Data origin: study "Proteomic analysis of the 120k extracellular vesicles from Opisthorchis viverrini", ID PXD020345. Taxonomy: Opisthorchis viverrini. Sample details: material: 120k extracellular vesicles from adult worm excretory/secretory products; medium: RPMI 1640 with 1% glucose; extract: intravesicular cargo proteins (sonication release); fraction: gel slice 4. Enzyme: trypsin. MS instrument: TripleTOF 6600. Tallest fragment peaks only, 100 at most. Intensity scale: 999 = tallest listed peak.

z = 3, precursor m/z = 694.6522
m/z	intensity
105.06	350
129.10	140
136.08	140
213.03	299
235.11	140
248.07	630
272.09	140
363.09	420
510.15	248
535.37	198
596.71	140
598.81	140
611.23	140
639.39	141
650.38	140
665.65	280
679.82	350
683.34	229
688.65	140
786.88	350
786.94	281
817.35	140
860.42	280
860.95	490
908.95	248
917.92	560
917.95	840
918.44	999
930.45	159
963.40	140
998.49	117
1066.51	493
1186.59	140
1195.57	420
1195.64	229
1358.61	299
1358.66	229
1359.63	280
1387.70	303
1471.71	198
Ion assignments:
535.37 y4
650.38 y5 +D
1066.51 y9
1195.57 y10 +E
1358.66 y11 +Y
679.82 y11^2
1471.71 y12 +I
786.88 y13^2 +T
860.42 y14^2 +F
917.95 y15^2 +D
248.07 b2 +SC[+57.0215]
363.09 b3 +D
510.15 b4 +F
611.23 b5 +T
129.10 y1-H2O
908.95 y15-H2O^2
688.65 precursor-H2O^3
Assignment: SC[+57.0215]DFTIYEDDSVDKFLK (0.99)
Modifications: carbamidomethylation on C2
Molecular formula: C92H136N20O33S
Intensity explained: 47%
Cleavages seen: 9 of 16
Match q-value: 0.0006
Species: Opisthorchis viverrini
Neutral mass: 2080.935 Da
Order not shown by the fragments: S1-C2, D9-V12, K14-K17